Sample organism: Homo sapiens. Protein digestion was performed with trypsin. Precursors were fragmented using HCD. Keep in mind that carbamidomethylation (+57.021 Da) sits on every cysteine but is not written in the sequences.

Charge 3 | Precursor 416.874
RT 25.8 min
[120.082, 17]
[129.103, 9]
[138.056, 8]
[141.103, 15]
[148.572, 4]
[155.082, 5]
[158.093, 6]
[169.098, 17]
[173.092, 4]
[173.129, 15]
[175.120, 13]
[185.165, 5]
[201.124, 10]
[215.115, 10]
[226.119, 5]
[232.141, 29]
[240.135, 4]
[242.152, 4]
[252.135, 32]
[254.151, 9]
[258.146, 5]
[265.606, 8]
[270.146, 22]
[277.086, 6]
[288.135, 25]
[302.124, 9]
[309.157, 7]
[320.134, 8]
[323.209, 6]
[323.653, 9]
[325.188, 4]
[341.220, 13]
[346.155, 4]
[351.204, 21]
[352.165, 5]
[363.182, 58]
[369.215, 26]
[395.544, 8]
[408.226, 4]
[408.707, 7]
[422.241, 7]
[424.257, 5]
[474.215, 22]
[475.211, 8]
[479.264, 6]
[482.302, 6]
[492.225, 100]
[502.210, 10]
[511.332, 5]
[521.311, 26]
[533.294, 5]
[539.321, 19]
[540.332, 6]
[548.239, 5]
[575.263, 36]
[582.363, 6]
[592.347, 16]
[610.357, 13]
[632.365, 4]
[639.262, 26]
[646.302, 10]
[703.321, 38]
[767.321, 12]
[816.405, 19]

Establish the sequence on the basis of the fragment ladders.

The neutral mass of the precursor (m/z 416.874, 3+) is 1247.600 Da.

Reading from the C-terminal end, the y series starts at water plus a proton (19.018):
y1 175.120: +156.102 = R
y2 232.141: +57.021 = G
y3 363.182: +131.041 = M
y4 492.225: +129.043 = E
y5 639.262: +147.037 = M(+15.99)
y? 767.321: +128.059 = a gap consistent with Q, or A + G
From the last y ion to the whole peptide (MH+): 481.29 = a stretch that the mass alone does not identify

The b series is read from the N-terminus and starts from a proton (1.007):
b2 169.098: +168.091 = a gap consistent with A + P
b3 270.146: +101.048 = T
b4 369.215: +99.069 = V
b5 482.302: +113.087 = L/I
b6 539.321: +57.019 = G
b7 610.357: +71.036 = A

From these steps alone: [168.091 Da]TVLGAM(ox)EMGR. Leu and Ile weigh the same, so both are written L.

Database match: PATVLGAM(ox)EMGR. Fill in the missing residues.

168.091 Da is PA, whose residues add up to 168.090.
The peptide's calculated mass is 1247.600 Da.

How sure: 99%
Matched peaks:
y1+: 175.120
y2+: 232.141
y3+: 363.182
y4+: 492.225
y5+: 639.262
y5++: 320.134
y7+: 767.321
b2+: 169.098
b3+: 270.146
b4+: 369.215
b5+: 482.302
b6+: 539.321
b7+: 610.357
y1-NH3+: 158.093
y2-NH3+: 215.115
y3-NH3+: 346.155
y4-H2O+: 474.215
y5-CH4SO+: 575.263
y5-CH4SO++: 288.135
y6-CH4SO+: 646.302
y7-CH4SO+: 703.321
y8-CH4SO+: 816.405
b3-H2O+: 252.135
b4-H2O+: 351.204
b6-H2O+: 521.311
b7-H2O+: 592.347
a2+: 141.103
a3+: 242.152
a4+: 341.220
a7+: 582.363
prec-CH4SO+++: 395.544
int. AT-H2O: 155.082
int. AT: 173.092
int. TV-CO: 173.129
int. TV: 201.124
int. M(ox)E: 277.086